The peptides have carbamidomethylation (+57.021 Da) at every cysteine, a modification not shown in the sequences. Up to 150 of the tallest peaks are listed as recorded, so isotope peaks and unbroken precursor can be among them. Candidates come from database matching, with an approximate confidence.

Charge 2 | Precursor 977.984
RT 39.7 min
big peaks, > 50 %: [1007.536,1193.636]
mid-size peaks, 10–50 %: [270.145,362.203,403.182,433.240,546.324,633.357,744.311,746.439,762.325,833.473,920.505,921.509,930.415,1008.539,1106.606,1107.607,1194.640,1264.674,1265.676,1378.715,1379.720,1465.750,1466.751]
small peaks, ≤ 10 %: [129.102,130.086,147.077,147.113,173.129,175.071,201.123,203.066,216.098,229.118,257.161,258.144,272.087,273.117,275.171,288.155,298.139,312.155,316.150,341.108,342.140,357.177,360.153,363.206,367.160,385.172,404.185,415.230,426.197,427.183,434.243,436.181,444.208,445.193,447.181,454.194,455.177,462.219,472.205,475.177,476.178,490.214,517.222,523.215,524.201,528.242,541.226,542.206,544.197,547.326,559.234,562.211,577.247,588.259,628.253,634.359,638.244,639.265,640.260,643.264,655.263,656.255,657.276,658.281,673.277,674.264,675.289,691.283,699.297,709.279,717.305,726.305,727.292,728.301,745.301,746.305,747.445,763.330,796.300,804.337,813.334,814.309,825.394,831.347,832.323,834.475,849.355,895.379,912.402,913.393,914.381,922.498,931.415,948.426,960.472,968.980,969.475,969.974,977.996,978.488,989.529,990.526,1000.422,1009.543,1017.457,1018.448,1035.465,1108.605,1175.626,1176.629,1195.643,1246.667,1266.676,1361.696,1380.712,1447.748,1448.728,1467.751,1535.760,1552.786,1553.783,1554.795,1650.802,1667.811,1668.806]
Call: SSLDSSNASVSSSLSLASQK 99%
Elemental formula: C78H135N23O35; Calculated monoisotopic mass: 1953.9491 Da; Intensity explained: 85%; Cleavages seen: 18 of 19; Measured neutral mass: 1953.953 Da; Residues the ladder does not order: none
Ions assigned: y10 1007.536; y12 1193.636; y10 M+1 1008.539; y12 M+1 1194.640; y3 362.203; y11 1106.606; y6 633.357; y4 433.240; y13 1264.674; y9 920.505; b8 762.325; y14 1378.715; y11 M+1 1107.607; y13 M+1 1265.676; y8 833.473; b4 403.182; y5 546.324; y15 1465.750; y14 M+1 1379.720; b3-18 270.145; y7 746.439; y9 M+1 921.509; b10-18 930.415; y15 M+1 1466.751; b8-18 744.311; b5 490.214; y16 1552.786; b2 175.071; SLD internal 316.150; b8-17 745.301; y6 M+1 634.359; y12 M+2 1195.643; y10 M+2 1009.543; y16 M+1 1553.783; y8 M+1 834.475; b5-18 472.205; b9-18 831.347; b8 M+1 763.330; b10-18 M+1 931.415; b4-18 385.172; SSNA internal 360.153; b6-18 559.234; y2 275.171; y1 147.113; b7-17 674.264; y2-17 258.144; b7-18 673.277; y3 M+1 363.206; b7 691.283; y17 1667.811; y4 M+1 434.243; y5 M+1 547.326; b9 849.355; parent-17^2+ M+1 969.974; y13 M+2 1266.676; y11 M+2 1108.605; y10-18 989.529; DS internal 203.066; y12-18 1175.626; LD internal 229.118; y4-18 415.230; parent-17^2+ 969.475; SL internal 201.123; b10 948.426; a2 147.077; b3 288.155; y12-18 M+1 1176.629; y17 M+1 1668.806; y15 M+2 1467.751; b6 577.247; y7 M+1 747.445; b8-17 M+1 746.305; SLD-18 internal 298.139; y10-18 M+1 990.526; y2-18 257.161; y14 M+2 1380.712; b4 M+1 404.185; parent-18^2+ 968.980; b11 1035.465; SNA internal 273.117; y16 M+2 1554.795; SQ internal 216.098; y1-18 129.102; y14-17 1361.696; y13-18 1246.667; SL-28 internal 173.129; y1-17 130.086; b11-18 1017.457; y15-17 1448.728; a5 462.219; y16-17 1535.760; y15-18 1447.748

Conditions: Taxonomy: Homo sapiens. Note that fragmentation was by HCD.